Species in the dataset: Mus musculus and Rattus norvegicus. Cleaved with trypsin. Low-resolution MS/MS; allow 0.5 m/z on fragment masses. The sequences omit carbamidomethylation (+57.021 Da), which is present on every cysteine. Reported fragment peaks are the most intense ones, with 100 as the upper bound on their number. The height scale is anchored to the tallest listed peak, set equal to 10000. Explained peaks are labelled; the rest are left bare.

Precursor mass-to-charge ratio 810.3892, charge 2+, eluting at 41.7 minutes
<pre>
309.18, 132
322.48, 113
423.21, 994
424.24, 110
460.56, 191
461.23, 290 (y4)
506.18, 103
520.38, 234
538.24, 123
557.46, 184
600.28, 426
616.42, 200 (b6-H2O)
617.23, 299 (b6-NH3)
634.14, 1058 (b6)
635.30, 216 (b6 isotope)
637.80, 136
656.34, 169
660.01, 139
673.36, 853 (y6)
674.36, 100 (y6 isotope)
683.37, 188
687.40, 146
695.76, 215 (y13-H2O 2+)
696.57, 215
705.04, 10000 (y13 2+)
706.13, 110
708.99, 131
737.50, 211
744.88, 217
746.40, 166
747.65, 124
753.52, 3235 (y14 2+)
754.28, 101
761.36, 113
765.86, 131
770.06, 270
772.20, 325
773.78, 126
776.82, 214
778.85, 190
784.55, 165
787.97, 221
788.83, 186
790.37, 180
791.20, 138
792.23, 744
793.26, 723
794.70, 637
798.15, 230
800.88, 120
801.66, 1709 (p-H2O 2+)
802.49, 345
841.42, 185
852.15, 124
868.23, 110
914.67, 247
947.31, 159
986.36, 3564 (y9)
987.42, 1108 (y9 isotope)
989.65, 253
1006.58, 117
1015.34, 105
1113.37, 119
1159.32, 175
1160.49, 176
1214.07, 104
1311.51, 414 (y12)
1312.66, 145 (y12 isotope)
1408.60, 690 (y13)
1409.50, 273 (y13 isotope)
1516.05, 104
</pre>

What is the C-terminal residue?
Arginine [R].

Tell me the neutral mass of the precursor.
Mass (neutral) 1618.764 Da, computed as (m/z − 1.00728) × 2.

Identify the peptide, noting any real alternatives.
NPPPLDPSEPDNTAR
ID confidence: 99%

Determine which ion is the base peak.
What appears at m/z 705.04 is y13 2+, namely the last 13 residues (PPLDPSEPDNTAR), charge 2+.

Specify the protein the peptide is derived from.
Lipoyl synthase, mitochondrial (Lias, Q5XIH4, Rattus norvegicus), residues 150 to 164 (not unique: other genes encoding it, 1).

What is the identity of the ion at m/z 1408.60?
At m/z 1408.60: y13, corresponding to the last 13 residues (PPLDPSEPDNTAR), charge 1+.

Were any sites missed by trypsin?
None were missed.